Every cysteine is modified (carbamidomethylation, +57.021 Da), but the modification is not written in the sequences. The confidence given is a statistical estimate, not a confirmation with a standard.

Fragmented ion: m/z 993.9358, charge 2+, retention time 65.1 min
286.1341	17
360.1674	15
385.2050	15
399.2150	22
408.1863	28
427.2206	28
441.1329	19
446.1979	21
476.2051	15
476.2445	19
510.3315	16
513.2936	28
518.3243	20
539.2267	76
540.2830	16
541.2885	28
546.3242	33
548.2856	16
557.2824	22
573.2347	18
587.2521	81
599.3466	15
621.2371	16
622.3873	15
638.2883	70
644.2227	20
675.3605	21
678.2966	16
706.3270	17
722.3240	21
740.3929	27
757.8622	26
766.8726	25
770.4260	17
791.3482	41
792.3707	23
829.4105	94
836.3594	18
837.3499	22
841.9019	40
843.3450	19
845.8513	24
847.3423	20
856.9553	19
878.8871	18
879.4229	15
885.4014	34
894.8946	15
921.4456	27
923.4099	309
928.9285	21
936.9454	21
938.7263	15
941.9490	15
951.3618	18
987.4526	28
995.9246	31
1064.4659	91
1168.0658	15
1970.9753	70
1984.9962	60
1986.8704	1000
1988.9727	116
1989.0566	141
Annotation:
408.19,y3
539.23,y4
638.29,y5
923.41,y8
427.22,b5
587.25,b6
791.35,b8
951.36,b9
1064.47,b10
836.36,y14-NH3^2
885.40,y15-H2O^2
Leading candidate: AGAVQCGFCIPGMVMCTK, 0.90
Mods: only the fixed ones; Chemical formula: C82H135N23O24S5; Calculated monoisotopic mass: 1985.8654 Da; Share of listed intensity explained: 24%; Backbone bonds with an ion: 8 of 17; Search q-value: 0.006; Precursor neutral mass: 1985.857 Da; Residues whose order the peaks leave open: A1-Q5, G7-F8, P11-M13, C16-K18

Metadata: Proteolysis was carried out with trypsin.